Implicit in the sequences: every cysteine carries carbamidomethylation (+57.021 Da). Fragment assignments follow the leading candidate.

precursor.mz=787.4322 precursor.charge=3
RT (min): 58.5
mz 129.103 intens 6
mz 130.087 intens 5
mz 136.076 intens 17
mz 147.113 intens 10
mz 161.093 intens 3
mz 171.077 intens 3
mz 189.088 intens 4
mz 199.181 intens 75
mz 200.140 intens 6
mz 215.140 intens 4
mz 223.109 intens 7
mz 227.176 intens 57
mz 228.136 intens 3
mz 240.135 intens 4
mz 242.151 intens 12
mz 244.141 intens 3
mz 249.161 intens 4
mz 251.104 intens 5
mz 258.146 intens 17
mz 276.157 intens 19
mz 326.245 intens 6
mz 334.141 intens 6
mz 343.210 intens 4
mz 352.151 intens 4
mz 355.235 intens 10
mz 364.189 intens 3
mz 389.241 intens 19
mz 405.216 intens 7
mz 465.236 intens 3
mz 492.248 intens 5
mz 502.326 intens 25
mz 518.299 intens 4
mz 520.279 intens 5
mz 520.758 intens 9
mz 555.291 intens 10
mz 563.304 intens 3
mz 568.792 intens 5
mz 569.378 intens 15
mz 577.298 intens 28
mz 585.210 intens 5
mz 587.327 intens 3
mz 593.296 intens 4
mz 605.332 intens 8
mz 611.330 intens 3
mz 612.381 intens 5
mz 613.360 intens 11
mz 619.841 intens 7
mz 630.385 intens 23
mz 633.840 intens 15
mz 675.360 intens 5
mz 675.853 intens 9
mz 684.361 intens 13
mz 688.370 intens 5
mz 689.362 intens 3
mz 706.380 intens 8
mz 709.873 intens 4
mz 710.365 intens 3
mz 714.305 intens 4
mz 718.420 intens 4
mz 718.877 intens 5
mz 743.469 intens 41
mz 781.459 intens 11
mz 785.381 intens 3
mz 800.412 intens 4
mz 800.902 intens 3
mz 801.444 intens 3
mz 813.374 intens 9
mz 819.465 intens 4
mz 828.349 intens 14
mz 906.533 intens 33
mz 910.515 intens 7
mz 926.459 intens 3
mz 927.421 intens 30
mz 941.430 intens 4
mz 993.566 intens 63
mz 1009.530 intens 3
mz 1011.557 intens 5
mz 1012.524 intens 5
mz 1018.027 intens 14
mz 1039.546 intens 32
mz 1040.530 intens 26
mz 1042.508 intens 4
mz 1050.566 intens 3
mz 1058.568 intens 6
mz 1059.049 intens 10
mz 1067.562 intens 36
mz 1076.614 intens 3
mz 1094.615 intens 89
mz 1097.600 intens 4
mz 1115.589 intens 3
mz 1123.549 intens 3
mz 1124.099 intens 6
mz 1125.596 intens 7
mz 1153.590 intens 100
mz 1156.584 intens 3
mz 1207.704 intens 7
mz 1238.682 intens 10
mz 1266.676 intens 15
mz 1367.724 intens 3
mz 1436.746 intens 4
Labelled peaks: y(1)+ at 147.113; y(2)+ at 276.157; y(3)+ at 389.241; y(4)+ at 502.326; y(5)+ at 630.385; y(6)+ at 743.469; y(7)+ at 906.533; y(8)+ at 993.566; y(9)+ at 1094.615; y(10)+ at 1207.704; y(17)++ at 1018.027; y(18)++ at 1067.562; y(19)++ at 1124.099; b(2)+ at 227.176; b(3)+ at 326.245; b(5)+ at 569.378; b(7)+ at 781.459; b(9)+ at 1039.546; b(9)++ at 520.279; b(10)+ at 1153.590; b(10)++ at 577.298; b(11)+ at 1266.676; b(11)++ at 633.840; b(12)+ at 1367.724; b(12)++ at 684.361; y(1)-H2O+ at 129.103; y(1)-NH3+ at 130.087; y(2)-H2O+ at 258.146; y(5)-NH3+ at 613.360; y(18)-NH3++ at 1059.049; y(19)-NH3++ at 1115.589; b(12)-H2O++ at 675.360; b(12)-NH3++ at 675.853; b(13)-H2O+ at 1436.746; b(13)-H2O++ at 718.877; b(14)-H2O++ at 800.412; b(14)-NH3++ at 800.902; a(2)+ at 199.181; a(9)+ at 1011.557; a(10)+ at 1125.596; a(11)+ at 1238.682; int(TS-CO) at 161.093; int(TS-H2O) at 171.077; int(TS) at 189.088; int(NI-CO) at 200.140; int(IT) at 215.140; int(SY-CO) at 223.109; int(NI) at 228.136; int(LQ) at 242.151; int(SR) at 244.141; int(SY) at 251.104; int(TSY-H2O) at 334.141; int(VSR) at 343.210; int(TSY) at 352.151; int(LQL) at 355.235; int(SYL) at 364.189; int(YLQ) at 405.216; int(ITSY) at 465.236; int(SYLQ) at 492.248; int(YLQL) at 518.299; immonium Y at 136.076
Best hit: LLVSRPDEENITSYLQLIEK
Assignment confidence: 99%
Modifications: none
Calculated mass: 2359.2635 Da
Mass error: +4.8 ppm
Bonds covered: 16 of 19
Species: Homo sapiens
Precursor neutral mass: 2359.275 Da

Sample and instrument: The sample analysed here came from Homo sapiens. Tandem mass spectra were obtained by HCD.